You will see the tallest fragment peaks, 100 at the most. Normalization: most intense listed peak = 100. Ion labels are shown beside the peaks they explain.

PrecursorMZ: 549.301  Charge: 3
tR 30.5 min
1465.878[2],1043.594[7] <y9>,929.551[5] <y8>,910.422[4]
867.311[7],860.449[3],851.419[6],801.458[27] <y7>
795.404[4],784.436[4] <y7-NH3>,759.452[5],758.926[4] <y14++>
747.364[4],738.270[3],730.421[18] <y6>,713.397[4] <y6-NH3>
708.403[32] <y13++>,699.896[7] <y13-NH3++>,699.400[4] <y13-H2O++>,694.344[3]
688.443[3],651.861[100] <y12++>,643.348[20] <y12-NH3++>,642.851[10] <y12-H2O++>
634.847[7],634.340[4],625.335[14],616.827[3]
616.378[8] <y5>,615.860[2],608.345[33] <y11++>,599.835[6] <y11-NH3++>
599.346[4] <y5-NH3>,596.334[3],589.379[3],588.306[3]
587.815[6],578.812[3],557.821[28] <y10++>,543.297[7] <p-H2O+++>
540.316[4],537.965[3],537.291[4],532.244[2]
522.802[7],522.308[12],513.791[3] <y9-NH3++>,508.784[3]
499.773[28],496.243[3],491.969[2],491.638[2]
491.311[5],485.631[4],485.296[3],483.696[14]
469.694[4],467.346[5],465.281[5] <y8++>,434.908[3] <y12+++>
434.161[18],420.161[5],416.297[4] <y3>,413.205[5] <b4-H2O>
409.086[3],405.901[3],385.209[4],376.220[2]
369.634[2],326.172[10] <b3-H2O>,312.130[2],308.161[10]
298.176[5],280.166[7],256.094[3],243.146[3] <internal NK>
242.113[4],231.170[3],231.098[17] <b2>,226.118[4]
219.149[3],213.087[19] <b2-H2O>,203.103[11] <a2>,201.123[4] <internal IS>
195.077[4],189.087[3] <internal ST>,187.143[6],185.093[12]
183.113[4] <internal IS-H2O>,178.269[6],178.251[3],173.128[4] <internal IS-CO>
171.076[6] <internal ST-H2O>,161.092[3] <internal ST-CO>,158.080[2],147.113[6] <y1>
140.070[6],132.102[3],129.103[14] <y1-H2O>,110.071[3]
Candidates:
1. ETISTANKANAERLK, firm
Modified residues: none | Formula: C68H120N22O25 | Explained intensity: 58% | Backbone bonds with an ion: 12 of 14 | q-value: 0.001 | Protein: Kinetochore protein Spc25 (SPC25, Q9HBM1) | Position in protein: 115-129 | Species: Homo sapiens | Order not shown by the fragments: A11-E12, R13-L14

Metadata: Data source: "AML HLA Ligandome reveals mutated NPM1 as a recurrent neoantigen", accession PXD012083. The sample is from Homo sapiens. The sample: clinical group: acute myeloid leukemia; extract: HLA-bound peptides (immunoprecipitation). The peptides under study were measured in the absence of a protease digestion step. Fragmentation technique: HCD.